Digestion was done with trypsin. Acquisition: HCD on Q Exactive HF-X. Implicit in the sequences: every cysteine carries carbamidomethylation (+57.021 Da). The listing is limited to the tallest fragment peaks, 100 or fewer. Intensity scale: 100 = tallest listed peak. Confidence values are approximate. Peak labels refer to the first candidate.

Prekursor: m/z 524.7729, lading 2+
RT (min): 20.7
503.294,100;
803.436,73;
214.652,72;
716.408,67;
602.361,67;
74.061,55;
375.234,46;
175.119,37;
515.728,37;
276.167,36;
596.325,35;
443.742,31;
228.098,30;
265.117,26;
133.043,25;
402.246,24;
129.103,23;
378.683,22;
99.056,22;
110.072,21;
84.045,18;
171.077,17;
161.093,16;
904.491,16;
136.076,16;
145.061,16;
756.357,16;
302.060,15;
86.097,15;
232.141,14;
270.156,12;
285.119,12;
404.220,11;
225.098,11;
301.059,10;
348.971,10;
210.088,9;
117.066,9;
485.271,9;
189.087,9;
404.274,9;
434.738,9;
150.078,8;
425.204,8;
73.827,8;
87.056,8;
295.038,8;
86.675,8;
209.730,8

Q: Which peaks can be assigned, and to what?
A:
175.119: y1 +R
276.167: y2 +T
375.234: y3 +V
503.294: y4 +Q
602.361: y5 +V
716.408: y6 +N
803.436: y7 +S
904.491: y8 +T
145.061: b2 +GS
443.742: y8-H2O^2
228.098: b3-H2O
756.357: b8-NH3
117.066: a2
161.093: internal ST-CO
171.077: internal ST-H2O
189.087: internal ST
74.061: imm(T)
84.045: imm(Q-NH3)
87.056: imm(N)

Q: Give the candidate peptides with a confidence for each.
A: GSTSNVQVTR (99%)